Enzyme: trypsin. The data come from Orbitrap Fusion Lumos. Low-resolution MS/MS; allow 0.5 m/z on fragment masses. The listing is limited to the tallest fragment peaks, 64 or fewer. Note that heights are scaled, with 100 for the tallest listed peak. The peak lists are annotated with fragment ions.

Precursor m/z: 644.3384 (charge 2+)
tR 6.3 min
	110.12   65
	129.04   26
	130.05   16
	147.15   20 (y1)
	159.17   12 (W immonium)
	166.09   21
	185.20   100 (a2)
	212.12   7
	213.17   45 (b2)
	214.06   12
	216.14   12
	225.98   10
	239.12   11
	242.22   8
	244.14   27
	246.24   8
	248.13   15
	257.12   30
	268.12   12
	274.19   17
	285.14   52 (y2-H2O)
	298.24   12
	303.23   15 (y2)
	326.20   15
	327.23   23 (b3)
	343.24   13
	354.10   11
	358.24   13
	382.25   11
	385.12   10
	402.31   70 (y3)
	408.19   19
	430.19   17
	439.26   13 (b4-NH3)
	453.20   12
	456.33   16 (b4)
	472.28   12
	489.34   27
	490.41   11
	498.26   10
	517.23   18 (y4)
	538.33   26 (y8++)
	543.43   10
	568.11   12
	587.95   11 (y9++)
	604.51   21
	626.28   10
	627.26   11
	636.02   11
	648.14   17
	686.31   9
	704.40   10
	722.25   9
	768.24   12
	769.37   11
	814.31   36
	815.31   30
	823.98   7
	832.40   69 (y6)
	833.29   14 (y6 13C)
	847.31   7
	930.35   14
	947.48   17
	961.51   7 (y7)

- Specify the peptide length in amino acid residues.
  10 residues long.

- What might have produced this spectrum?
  {"IVNEWEDVRK": "almost certain, 99%"}

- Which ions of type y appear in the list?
  y1, y2, y3, y4, y6, y7, y8 and y9.

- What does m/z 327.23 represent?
  The ion b3 gives the peak at m/z 327.23; it corresponds to the first 3 residues (IVN), charge 1+.